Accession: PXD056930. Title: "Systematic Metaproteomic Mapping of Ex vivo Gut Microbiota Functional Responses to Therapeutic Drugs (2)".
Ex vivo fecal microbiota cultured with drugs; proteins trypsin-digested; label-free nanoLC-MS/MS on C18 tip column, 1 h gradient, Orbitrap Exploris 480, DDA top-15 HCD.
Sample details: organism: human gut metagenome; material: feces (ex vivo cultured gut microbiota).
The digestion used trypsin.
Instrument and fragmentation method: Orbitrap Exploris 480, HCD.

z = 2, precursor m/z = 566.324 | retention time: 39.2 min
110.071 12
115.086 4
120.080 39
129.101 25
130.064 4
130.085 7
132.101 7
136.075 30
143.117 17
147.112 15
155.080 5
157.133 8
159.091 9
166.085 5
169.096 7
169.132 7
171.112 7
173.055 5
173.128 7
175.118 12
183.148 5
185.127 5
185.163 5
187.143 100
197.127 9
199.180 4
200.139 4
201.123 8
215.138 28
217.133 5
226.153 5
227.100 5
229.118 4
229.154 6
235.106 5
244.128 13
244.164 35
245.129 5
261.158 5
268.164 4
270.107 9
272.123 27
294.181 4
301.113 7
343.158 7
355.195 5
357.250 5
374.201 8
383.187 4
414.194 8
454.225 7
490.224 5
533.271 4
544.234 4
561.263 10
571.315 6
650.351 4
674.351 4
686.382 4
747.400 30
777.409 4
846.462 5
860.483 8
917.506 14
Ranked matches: {"TLANDIFIPK": "99%"}
Molecular formula: C53H86N12O15
Intensity explained: 47%
Measured neutral mass: 1130.633 Da
Residues whose order the peaks leave open: T1-L2, N4-F7
What each peak is:
m/z 120.080: imm. F
m/z 129.101: y_1-H2O
m/z 130.085: y_1-NH3
m/z 147.112: y_1
m/z 187.143: a_2
m/z 197.127: b_2-H2O
m/z 215.138: b_2
m/z 226.153: y_2-H2O
m/z 244.164: y_2
m/z 268.164: b_3-H2O
m/z 301.113: int AND
m/z 343.158: int NDI
m/z 357.250: y_3
m/z 383.187: b_4-NH3
m/z 414.194: int LAND
m/z 490.224: int NDIF
m/z 846.462: y_7
m/z 917.506: y_8